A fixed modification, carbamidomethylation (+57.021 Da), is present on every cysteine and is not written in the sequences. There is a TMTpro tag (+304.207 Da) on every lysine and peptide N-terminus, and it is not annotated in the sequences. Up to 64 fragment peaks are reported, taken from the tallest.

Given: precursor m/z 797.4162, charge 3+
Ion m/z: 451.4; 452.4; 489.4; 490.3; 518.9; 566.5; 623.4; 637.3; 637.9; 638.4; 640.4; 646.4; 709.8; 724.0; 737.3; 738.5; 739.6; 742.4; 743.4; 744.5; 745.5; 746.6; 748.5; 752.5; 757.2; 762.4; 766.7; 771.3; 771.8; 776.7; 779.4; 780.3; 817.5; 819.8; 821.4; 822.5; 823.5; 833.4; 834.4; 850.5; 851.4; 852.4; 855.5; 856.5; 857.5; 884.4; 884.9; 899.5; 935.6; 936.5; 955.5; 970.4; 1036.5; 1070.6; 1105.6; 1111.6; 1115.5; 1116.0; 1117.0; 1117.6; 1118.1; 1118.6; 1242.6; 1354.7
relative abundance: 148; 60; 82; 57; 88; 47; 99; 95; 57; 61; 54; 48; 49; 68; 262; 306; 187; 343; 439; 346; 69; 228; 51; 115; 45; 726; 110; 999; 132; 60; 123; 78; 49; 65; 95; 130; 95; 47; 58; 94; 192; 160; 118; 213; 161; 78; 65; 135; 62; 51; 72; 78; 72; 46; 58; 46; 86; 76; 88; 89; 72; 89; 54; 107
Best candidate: FELCTGVSGVHFEGDK - 99%
PTMs: only the fixed ones | Calculated mass: 2389.2233 Da | Precursor error: +1.4 ppm | Bonds covered: 8 of 15 | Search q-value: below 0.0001 | From protein: NADH-quinone oxidoreductase subunit C (nuoC, A0A291QE00) | Residues: 123-138 | Neutral mass: 2389.227 Da
Matched peaks: 451.4 y1; 518.9 y6²⁺; 566.5 y2; 623.4 y3; 640.4 y9²⁺; 746.6 b11²⁺; 752.5 y4; 899.5 y5; 955.5 b5; 1036.5 y6; 1111.6 b7; 1117.6 y7-H2O; 1354.7 b10

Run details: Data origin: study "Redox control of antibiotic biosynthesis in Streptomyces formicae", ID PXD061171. The sample was sourced from Streptomyces formicae. Sample conditions: material: whole-cell biomass; medium: SFM agar; time: 5 days growth. The enzyme used for digestion was trypsin. The instrument was Orbitrap Eclipse, and the fragmentation method was CID. Fragment m/z values are accurate only to about 0.5.